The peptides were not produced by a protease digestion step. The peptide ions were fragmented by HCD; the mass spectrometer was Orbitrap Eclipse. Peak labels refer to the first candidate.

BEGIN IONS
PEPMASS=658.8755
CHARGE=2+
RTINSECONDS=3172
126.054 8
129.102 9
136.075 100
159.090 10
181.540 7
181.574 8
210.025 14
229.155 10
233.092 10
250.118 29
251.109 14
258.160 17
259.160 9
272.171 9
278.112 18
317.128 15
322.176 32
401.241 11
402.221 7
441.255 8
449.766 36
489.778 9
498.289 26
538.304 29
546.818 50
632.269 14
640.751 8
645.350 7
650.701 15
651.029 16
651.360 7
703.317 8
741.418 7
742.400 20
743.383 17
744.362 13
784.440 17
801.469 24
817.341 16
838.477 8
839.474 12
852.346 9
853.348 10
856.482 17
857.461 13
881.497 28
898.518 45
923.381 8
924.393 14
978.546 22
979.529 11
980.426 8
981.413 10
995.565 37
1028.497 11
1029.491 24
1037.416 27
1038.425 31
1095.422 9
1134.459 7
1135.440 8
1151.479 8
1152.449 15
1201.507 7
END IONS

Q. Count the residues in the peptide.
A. A total of 11 residues.

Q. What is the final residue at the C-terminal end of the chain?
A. Arginine (R)

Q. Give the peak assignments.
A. 136.075 [imm(Y)]; 546.818 [y9++]; 898.518 [y7+]; 995.565 [y8+]; 449.766 [y7++]; 322.176 [b3+]; 538.304 [y9-NH3++]; 881.497 [y7-NH3+]; 498.289 [y8++]; 801.469 [y6+]; 978.546 [y8-NH3+]; 784.440 [y6-NH3+]; 401.241 [y6++]; 272.171 [y2+]; 489.778 [y8-NH3++]; 441.255 [y7-NH3++]

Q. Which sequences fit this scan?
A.
#1 [-17.0265]-QLPPPPLYRPR [0.99]